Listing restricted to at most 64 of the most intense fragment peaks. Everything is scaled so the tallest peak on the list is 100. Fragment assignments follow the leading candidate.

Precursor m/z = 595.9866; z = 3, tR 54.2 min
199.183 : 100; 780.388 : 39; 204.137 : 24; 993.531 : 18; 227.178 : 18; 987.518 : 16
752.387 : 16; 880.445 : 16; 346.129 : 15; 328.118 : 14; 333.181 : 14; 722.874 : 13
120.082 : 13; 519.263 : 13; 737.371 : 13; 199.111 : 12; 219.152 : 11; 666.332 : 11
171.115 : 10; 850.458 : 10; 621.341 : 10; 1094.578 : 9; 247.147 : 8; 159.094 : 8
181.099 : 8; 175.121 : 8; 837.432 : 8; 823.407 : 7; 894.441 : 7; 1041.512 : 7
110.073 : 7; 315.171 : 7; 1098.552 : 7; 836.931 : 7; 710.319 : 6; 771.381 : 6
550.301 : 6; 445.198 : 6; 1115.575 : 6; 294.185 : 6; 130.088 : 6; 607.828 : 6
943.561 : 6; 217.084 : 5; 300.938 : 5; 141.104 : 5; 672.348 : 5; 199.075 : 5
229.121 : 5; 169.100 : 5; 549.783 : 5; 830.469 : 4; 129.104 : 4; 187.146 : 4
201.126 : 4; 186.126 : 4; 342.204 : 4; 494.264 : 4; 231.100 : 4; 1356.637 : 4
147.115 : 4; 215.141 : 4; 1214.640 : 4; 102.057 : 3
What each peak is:
102.057  immonium E
110.073  immonium H
120.082  immonium F
129.104  y1-H2O
130.088  y1-NH3
147.115  y1
159.094  immonium W
199.075  internal DT-H2O
199.183  a2
201.126  internal ID-CO
217.084  internal DT
227.178  b2
229.121  internal ID
231.100  internal TE
315.171  y2-H2O
328.118  internal DTE-H2O
333.181  y2
342.204  b3
346.129  internal DTE
445.198  internal DTEV
494.264  y7^2
519.263  y3
549.783  y8-NH3^2
607.828  y9^2
666.332  y4
672.348  y10^2
722.874  y11^2
737.371  y5
771.381  y12-H2O^2
780.388  y12^2
836.931  y13^2
837.432  y13^2+i
850.458  y6
987.518  y7
1098.552  y8-NH3
1115.575  y8
1214.640  y9
Top candidate: LIDTEVQHLAFWE(cam)K, probability 65% / LIDTEVQHLAFWEK(cam), probability 10% / anything else, probability 25%
Positional isomers that this scan does not fully resolve.

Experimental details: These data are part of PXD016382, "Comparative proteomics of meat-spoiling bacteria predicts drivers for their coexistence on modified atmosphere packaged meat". Experimental condition: material: bacterial cells; medium: meat simulation medium; time: exponential growth phase. The sample was digested using trypsin. Fragment spectra were generated by HCD and measured on Q Exactive HF-X.